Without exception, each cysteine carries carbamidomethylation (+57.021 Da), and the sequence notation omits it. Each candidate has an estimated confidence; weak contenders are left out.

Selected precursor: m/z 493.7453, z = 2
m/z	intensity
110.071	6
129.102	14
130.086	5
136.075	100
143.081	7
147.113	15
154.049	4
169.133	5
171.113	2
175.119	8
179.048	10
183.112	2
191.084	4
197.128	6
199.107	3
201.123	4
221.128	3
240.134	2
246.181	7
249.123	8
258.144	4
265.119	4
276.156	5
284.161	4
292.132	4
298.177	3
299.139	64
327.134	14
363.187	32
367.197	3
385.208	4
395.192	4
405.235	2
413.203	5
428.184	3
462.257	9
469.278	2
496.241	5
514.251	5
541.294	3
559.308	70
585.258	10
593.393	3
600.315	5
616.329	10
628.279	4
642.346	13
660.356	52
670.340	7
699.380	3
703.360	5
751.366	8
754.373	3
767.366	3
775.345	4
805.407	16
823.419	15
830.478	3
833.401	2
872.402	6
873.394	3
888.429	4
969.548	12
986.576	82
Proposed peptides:
#1 YYTPVSEK (almost certain, 99%)
Calculated monoisotopic mass: 985.4757 Da; Matched intensity: 64%; Bonds covered: 7 of 7; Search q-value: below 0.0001; Measured neutral mass: 985.476 Da; Residues the ladder does not order: none
Explained peaks:
| m/z | ion |
|---|---|
| 147.113 | y1 |
| 276.156 | y2 |
| 363.187 | y3 |
| 462.257 | y4 |
| 559.308 | y5 |
| 660.356 | y6 |
| 823.419 | y7 |
| 327.134 | b2 |
| 428.184 | b3 |
| 129.102 | y1-H2O |
| 130.086 | y1-NH3 |
| 258.144 | y2-H2O |
| 541.294 | y5-H2O |
| 642.346 | y6-H2O |
| 805.407 | y7-H2O |
| 299.139 | a2 |
| 169.133 | PV-CO internal |
| 171.113 | TP-CO internal |
| 197.128 | PV internal |
| 199.107 | TP internal |
| 265.119 | YT internal |
| 284.161 | PVS internal |
| 298.177 | TPV internal |
| 385.208 | TPVS internal |
| 413.203 | PVSE internal |
| 136.075 | imm. Y |

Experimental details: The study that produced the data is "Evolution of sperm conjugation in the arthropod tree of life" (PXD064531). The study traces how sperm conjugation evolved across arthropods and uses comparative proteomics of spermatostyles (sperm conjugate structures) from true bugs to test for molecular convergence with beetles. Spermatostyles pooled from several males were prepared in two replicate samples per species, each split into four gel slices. Recorded for this sample: organism: Cuerna striata; material: spermatostyles (pooled from several males); extract: SDS-PAGE gel slice, in-gel tryptic digest; fraction: gel slice 4. enzyme=trypsin. The instrument in this experiment was Orbitrap Fusion Lumos.